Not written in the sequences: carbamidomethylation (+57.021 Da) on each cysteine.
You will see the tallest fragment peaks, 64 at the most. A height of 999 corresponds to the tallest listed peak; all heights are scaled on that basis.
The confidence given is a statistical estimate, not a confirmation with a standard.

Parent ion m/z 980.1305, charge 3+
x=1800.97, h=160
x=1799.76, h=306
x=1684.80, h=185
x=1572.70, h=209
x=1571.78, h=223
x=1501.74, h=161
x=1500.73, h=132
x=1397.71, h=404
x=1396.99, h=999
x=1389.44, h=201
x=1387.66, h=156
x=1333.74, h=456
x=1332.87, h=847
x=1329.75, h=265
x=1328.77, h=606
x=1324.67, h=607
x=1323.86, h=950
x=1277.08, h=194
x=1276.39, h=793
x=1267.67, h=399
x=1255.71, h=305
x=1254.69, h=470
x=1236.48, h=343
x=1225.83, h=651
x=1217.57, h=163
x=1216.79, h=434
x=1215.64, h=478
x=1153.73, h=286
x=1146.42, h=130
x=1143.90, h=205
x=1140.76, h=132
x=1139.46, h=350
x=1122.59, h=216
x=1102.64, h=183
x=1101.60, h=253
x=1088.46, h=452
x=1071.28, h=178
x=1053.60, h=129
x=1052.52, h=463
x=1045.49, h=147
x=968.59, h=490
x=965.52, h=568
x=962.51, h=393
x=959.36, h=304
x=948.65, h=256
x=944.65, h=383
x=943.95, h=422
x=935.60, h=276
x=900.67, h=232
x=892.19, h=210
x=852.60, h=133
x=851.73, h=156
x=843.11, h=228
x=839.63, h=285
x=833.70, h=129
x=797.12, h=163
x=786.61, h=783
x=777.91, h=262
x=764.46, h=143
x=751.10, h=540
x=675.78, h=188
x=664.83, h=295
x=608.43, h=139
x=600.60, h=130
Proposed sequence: (+26.02)-RLLEDGEDFNLGDALDSSNSM(+15.99)QTIQK, 50%; or other, 50%
Fragment matches: [(608.43, "b10 2+"), (664.83, "b11 2+"), (751.10, "b13 2+"), (764.46, "y6"), (786.61, "b14 2+"), (797.12, "y15-H2O 2+"), (839.63, "b7"), (843.11, "b15 2+"), (900.67, "b16 2+"), (943.95, "b17 2+"), (965.52, "y8"), (1052.52, "y9"), (1053.60, "y9 iso1"), (1088.46, "b20 2+"), (1101.60, "b9"), (1102.64, "b9 iso1"), (1122.59, "y10-NH3"), (1139.46, "y10"), (1143.90, "y21 2+"), (1215.64, "b10"), (1216.79, "b10 iso1"), (1225.83, "b22 2+"), (1254.69, "y11"), (1255.71, "y11 iso1"), (1276.39, "b23 2+"), (1323.86, "b24-H2O 2+"), (1328.77, "b11"), (1329.75, "b11 iso1"), (1332.87, "b24 2+"), (1387.66, "b25-H2O 2+"), (1396.99, "b25 2+"), (1500.73, "b13"), (1571.78, "b14"), (1572.70, "b14 iso1"), (1684.80, "b15"), (1799.76, "b16")]

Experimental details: The sample comes from Homo sapiens. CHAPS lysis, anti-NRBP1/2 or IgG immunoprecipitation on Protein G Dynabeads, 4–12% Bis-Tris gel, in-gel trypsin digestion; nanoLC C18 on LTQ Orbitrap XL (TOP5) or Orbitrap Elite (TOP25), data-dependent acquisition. Experimental condition: strain: MCF-7; material: cells; extract: immunoprecipitate, in-gel trypsin digest. Proteins were proteolysed with trypsin. Fragment m/z values are accurate only to about 0.5.